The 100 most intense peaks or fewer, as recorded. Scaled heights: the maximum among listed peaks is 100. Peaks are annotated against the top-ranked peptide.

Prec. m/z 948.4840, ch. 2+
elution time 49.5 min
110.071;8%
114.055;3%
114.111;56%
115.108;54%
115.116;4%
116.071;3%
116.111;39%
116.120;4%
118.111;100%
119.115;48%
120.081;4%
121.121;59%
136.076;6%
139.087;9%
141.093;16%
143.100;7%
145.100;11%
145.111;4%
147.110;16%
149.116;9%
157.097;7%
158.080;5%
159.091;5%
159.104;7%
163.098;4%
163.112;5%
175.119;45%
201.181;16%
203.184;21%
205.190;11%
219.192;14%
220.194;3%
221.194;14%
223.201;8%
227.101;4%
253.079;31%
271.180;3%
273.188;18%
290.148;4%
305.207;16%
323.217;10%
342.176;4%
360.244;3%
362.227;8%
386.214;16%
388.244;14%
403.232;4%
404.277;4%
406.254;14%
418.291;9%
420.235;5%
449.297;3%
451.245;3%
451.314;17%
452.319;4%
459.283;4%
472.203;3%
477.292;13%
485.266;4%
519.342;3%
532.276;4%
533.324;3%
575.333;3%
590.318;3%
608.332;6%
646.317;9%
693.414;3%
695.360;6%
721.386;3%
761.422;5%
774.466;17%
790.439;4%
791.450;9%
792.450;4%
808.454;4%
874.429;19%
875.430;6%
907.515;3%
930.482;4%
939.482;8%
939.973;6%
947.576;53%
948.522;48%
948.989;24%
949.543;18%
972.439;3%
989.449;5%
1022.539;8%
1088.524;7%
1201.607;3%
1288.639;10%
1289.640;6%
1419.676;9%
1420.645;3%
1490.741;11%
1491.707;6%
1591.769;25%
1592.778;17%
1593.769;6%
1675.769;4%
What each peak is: y1 = 175.119, y2 = 290.148, y3 = 403.232, y4 = 532.276, y5 = 646.317, y7 = 874.429, y8 = 989.449, y9 = 1088.524, y10 = 1201.607, y11 = 1288.639, y12 = 1419.676, y13 = 1490.741, b1 = 406.254, b2 = 477.292, b3 = 608.332, b4 = 695.360, b5 = 808.454, b6 = 907.515, b7 = 1022.539, y8-NH3 = 972.439, b2-H2O = 459.283, b3-H2O = 590.318, b5-H2O = 790.439, a2 = 449.297, precursor-H2O²⁺ = 939.482, internal VENE = 472.203, reporter = 114.111, reporter = 115.108, reporter = 115.116, reporter = 116.111, reporter = 116.120, reporter = 118.111, reporter = 119.115, reporter = 121.121, y7 M+1 = 875.430, y11 M+1 = 1289.640
Candidate peptides:
* (itraq8)-TAMSLVDVENEIDR	0.99
Modifications: an iTRAQ 8-plex tag on the N-terminus
Chemical formula: C72[13C]7H134N21[15N]O29S
Mass error: -4.1 ppm
Matched intensity: 47%
Protein's organism: Penaeus vannamei
Measured neutral mass: 1894.953 Da
Residues whose order the peaks leave open: V8-E9

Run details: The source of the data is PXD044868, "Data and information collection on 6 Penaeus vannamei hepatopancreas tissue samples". Taxon: Penaeus vannamei. The digest was prepared with trypsin. Measurements were performed with Q Exactive HF as the instrument.